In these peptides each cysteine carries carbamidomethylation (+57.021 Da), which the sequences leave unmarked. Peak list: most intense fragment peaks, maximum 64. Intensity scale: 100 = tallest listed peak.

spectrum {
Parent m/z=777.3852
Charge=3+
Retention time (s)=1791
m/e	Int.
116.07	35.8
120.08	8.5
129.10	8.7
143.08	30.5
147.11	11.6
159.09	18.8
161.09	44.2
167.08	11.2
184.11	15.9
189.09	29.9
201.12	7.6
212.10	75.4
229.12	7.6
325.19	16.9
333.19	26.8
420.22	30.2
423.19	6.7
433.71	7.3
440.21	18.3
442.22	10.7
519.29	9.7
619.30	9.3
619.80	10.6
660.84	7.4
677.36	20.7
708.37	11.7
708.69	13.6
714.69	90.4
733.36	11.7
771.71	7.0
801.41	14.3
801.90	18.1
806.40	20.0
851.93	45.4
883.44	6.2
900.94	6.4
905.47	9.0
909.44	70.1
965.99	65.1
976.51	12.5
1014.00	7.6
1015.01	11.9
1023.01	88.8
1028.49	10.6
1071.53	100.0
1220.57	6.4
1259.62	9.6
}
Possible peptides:
1. STPNLDTWRPADAVESAVSWK (99%)
Mods: none
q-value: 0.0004
Order not fixed by the main ion series: S1-T2, P10-D12, S16-A17
Interpreted peaks: 129.10 y1-H2O; 147.11 y1; 159.09 immonium W; 161.09 a2; 184.11 int PN-CO; 189.09 b2; 201.12 int LD-CO; 212.10 int PN; 229.12 int LD; 325.19 int PNL; 333.19 y2; 420.22 y3; 440.21 int PNLD; 519.29 y4; 677.36 y6; 708.37 y13++; 714.69 y19+++; 771.71 p-NH3+++; 801.41 y14++; 801.90 y14++ M+1; 806.40 y7; 851.93 y15++; 905.47 y8; 909.44 y16++; 965.99 y17++; 976.51 y9; 1014.00 y18-H2O++; 1023.01 y18++; 1259.62 y12

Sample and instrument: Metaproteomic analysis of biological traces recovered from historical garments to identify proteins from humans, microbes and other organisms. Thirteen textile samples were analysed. Sample details: material: biological traces on historical clothing; extract: SDS-PAGE single band, trypsin digest. The enzyme used for digestion was trypsin. Measurements were performed with Orbitrap Astral as the instrument.